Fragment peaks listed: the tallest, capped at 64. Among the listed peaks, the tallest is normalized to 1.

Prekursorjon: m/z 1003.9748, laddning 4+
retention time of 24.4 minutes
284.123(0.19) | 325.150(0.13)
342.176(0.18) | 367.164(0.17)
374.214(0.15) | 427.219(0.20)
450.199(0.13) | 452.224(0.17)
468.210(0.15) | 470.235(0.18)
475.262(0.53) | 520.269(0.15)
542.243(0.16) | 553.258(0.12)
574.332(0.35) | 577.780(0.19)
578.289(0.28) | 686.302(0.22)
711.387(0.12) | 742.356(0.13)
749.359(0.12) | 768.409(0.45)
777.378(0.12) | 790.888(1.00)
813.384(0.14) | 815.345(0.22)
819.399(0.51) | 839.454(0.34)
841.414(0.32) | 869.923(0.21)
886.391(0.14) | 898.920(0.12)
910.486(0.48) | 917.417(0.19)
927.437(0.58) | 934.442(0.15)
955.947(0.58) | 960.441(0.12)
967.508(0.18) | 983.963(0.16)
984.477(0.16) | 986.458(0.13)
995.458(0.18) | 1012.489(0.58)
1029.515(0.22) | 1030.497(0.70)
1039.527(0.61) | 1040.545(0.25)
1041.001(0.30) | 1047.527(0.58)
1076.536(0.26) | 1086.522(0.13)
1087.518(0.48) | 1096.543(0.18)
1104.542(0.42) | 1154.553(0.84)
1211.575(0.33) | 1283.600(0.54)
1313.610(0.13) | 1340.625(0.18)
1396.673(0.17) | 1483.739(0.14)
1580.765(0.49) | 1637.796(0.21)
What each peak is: 284.123: int PEG, 325.150: b4-NH3, 342.176: b4, 374.214: y3, 427.219: int PSLE, 452.224: b5-H2O, 470.235: b5, 475.262: y4, 520.269: y10++, 542.243: int PSLED, 574.332: y5, 577.780: y11++, 711.387: y6, 742.356: y14++, 768.409: y7, 790.888: y15++, 839.454: y8, 841.414: y16++, 910.486: y9, 917.417: b9-NH3, 927.437: y17++, 934.442: b9, 955.947: y18++, 986.458: b20-H2O++, 995.458: b20++, 1012.489: y19++, 1029.515: b10-H2O, 1030.497: b10-NH3, 1039.527: y10, 1041.001: y20++, 1047.527: b10, 1076.536: y21++, 1154.553: y11, 1283.600: y12, 1313.610: b13-NH3, 1396.673: y13, 1483.739: y14, 1580.765: y15
Call: QAAAQPHTEIPEGTTAEEAGIGD[Carbamidomethyl]TPSLEDEAAGHVTQAR, leaning

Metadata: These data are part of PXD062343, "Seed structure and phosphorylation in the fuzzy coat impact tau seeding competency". The sample material stems from Homo sapiens. The sample: treatment: GSK3 beta + SAPK4 (MAPK13) + CK1 delta kinases. Digest: trypsin. The fragmentation method was HCD, and the measurements were made on Orbitrap Exploris 480.